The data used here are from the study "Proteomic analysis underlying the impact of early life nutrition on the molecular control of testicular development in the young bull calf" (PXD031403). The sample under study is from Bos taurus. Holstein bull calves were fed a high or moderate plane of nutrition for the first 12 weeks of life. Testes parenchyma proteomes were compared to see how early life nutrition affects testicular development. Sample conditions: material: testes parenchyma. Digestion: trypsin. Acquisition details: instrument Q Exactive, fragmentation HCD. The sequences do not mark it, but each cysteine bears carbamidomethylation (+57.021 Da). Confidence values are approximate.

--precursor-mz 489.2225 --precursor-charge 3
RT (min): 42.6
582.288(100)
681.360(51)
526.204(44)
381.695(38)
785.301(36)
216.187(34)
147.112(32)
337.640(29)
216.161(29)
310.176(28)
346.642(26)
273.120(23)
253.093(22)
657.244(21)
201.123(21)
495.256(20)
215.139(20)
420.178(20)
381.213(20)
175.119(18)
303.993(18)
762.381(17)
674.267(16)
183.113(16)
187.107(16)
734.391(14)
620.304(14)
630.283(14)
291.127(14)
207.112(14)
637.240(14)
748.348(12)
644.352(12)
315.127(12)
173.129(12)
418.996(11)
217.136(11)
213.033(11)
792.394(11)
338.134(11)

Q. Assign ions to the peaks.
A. 147.112 y1 +K, 310.176 y2 +Y, 381.213 y3 +A, 495.256 y4 +N, 582.288 y5 +S, 681.360 y6 +V, 526.204 b4, 657.244 b5 +M, 785.301 b6 +Q, 792.394 y7-17, 187.107 VS internal, 253.093 HD internal, 273.120 SNA internal

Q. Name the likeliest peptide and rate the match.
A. SWHDMQVSNAYK - 99%

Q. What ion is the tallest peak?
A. The peak at m/z 582.288 is the ion y5, which here means the last 5 residues (SNAYK), charge 1+.

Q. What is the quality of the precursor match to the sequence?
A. The error is 0.0 ppm relative to the theoretical m/z of 489.2225.

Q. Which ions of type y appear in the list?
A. y1, y2, y3, y4, y5 and y6.